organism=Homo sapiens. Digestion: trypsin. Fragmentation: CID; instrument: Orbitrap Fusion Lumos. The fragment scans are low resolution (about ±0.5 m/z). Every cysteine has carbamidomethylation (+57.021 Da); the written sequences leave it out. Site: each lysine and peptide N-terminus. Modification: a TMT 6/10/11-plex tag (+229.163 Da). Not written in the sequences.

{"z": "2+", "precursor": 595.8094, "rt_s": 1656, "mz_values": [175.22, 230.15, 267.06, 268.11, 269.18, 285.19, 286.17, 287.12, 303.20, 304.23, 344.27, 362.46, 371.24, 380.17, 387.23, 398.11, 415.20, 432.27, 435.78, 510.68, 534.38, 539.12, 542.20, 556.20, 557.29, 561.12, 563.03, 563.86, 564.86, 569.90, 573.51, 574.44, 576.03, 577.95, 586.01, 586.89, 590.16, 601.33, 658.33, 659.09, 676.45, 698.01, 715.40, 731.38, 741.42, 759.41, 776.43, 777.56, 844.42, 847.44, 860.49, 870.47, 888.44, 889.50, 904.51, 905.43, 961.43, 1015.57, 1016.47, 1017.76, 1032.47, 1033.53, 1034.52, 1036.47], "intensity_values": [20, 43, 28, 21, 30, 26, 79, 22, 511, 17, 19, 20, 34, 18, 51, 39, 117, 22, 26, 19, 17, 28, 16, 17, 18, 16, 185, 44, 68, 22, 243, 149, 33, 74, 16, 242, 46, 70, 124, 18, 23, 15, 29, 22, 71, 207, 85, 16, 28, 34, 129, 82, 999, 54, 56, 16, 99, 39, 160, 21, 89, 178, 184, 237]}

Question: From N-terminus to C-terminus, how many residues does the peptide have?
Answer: It has 9 residues.

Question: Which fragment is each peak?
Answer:
- 285.19: y2-H2O
- 286.17: y2-NH3
- 303.20: y2
- 387.23: a3
- 415.20: b3
- 432.27: y3
- 586.89: precursor-H2O²⁺
- 601.33: b4
- 658.33: b5
- 731.38: a6
- 741.42: b6-H2O
- 759.41: b6
- 776.43: y6
- 777.56: y6+i
- 847.44: y7
- 860.49: a7
- 870.47: b7-H2O
- 888.44: b7
- 889.50: b7+i
- 904.51: y8
- 905.43: y8+i
- 1016.47: b8

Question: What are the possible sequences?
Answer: GGAWGTEQR
Probability correct: 0.99

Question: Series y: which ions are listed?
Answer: y2, y3, y6, y7 and y8.

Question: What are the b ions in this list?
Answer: b3, b4, b5, b6, b7 and b8.

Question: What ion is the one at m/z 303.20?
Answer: m/z: 303.20 | Ion: y2 | Description: the last 2 residues (QR), charge 1+

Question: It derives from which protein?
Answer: Galectin-1 (LGALS1, P09382), residues 66 to 74.